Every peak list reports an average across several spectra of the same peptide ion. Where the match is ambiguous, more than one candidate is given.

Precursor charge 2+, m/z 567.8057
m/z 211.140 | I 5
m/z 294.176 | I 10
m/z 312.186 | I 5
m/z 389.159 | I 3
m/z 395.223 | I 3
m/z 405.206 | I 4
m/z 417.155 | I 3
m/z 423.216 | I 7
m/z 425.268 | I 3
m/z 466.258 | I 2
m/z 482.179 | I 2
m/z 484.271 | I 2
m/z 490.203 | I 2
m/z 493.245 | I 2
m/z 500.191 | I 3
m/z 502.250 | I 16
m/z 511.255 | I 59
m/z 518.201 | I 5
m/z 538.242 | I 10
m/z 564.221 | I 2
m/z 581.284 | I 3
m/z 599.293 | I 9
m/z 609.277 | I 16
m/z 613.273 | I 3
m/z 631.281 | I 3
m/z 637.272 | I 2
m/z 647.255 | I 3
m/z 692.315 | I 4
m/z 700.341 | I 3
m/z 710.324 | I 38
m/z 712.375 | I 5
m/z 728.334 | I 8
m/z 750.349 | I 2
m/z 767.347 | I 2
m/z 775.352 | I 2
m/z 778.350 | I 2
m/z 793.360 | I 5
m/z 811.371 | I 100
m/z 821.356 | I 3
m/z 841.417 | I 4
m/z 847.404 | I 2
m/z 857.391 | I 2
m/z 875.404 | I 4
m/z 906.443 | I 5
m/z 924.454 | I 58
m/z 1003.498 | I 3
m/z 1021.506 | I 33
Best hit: IPLTTADEFK
Estimated confidence: confident
Chemical formula: C52H83N11O17
Bonds covered: 8 of 9
Explained peaks: {"211.140": "b2", "294.176": "y2", "312.186": "int(PLT)", "389.159": "int(TTAD)", "405.206": "y3-H2O", "417.155": "int(TADE)", "423.216": "y3", "425.268": "b4", "484.271": "int(PLTTA)", "502.250": "y9-H2O²⁺", "511.255": "y9²⁺", "538.242": "y4", "599.293": "int(PLTTAD)", "609.277": "y5", "692.315": "y6-H2O", "710.324": "y6", "712.375": "b7", "793.360": "y7-H2O", "811.371": "y7", "841.417": "b8", "906.443": "y8-H2O", "924.454": "y8", "1003.498": "y9-H2O", "1021.506": "y9"}

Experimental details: Derived from Zea mays. Fragmentation method: CID.